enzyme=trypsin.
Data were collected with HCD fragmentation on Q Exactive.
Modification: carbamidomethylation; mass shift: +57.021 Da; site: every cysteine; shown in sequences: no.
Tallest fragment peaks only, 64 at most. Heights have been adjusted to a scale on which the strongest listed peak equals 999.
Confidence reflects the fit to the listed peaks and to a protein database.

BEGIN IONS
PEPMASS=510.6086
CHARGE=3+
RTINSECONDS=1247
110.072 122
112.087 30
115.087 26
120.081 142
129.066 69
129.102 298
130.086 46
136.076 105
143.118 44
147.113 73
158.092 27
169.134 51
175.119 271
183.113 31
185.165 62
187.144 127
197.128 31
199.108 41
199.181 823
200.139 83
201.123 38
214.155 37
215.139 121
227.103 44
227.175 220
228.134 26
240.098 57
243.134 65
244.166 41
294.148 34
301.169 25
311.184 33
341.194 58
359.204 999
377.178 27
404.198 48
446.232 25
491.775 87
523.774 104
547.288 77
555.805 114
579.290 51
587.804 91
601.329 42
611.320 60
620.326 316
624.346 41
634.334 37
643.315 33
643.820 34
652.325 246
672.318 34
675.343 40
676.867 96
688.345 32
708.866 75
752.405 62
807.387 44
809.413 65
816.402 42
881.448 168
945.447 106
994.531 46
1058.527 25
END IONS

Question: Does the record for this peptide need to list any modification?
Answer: Yes. To report: oxidation on M7.

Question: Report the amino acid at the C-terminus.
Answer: Arginine, i.e. R.

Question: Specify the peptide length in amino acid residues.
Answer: A total of 13 residues.

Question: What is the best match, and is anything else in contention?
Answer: LLEQGVM[+15.9949]LRDPSR
Match confidence: almost certain
Lower-ranked matches: none found

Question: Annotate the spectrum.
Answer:
- 175.119: y1
- 359.204: y3
- 523.774: y9++
- 587.804: y10++
- 652.325: y11++
- 708.866: y12++
- 227.175: b2
- 158.092: y1-NH3
- 341.194: y3-H2O
- 491.775: y9-CH4SO++
- 555.805: y10-CH4SO++
- 579.290: y10-NH3++
- 620.326: y11-CH4SO++
- 643.315: y11-H2O++
- 676.867: y12-CH4SO++
- 199.181: a2
- 215.139: LE-CO internal
- 243.134: LE internal
- 112.087: imm R-NH3
- 643.820: y11-H2O++ isotope

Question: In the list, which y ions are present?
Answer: y1, y3, y9, y10, y11 and y12.